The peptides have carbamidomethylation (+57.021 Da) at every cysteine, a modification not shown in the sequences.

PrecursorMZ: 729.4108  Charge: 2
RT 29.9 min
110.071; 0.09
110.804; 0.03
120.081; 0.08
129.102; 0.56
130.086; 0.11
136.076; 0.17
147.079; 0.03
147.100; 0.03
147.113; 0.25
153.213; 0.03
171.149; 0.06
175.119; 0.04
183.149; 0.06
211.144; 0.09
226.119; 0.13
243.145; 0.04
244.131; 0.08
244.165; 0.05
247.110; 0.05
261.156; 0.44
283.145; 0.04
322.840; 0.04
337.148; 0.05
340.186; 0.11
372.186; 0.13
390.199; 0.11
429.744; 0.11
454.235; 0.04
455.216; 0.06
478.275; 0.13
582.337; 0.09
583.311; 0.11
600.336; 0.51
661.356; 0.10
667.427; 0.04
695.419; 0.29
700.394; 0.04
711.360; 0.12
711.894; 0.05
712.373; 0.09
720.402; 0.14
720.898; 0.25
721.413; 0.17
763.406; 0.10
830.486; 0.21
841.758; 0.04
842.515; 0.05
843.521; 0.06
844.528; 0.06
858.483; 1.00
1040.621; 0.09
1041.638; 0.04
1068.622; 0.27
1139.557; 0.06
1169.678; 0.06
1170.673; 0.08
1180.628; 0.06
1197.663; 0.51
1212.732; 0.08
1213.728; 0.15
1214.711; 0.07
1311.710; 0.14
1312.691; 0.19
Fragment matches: 147.113 -> y1 +K, 261.156 -> y2 +N, 390.199 -> y3 +E, 600.336 -> y5 +PL, 763.406 -> y6 +Y, 582.337 -> b5, 695.419 -> b6 +L, 858.483 -> b7 +Y, 429.744 -> b7(2+), 478.275 -> b8(2+) +P, 1068.622 -> b9 +L, 1197.663 -> b10 +E, 1311.710 -> b11 +N, 129.102 -> y1-H2O, 130.086 -> y1-NH3, 243.145 -> y2-H2O, 244.131 -> y2-NH3, 372.186 -> y3-H2O, 583.311 -> y5-NH3, 1180.628 -> b10-NH3, 667.427 -> a6, 830.486 -> a7, 1040.621 -> a9, 720.402 -> parent-H2O(2+), 720.898 -> parent-NH3(2+), 183.149 -> internal PL-CO, 211.144 -> internal PL, 340.186 -> internal PLE, 136.076 -> Imm-Y
Candidate sequences:
1) RPSQLLYPLENK	confident
Chemical formula: C66H108N18O19
Calculated monoisotopic mass: 1456.8038 Da
Mass error: +2.2 ppm
Intensity explained: 72%
Bonds covered: 7 of 11
Protein match: rRNA N(6)-adenosine-methyltransferase ZCCHC4 (ZCCHC4, Q9H5U6)
Species: Homo sapiens
Precursor neutral mass: 1456.807 Da
Order not shown by the fragments: R1-L5

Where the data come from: The sample originates from Homo sapiens. The sample: material: cell lysate affinity pull-down. The digesting enzyme was trypsin. MS/MS on Q Exactive Plus, fragmentation by HCD.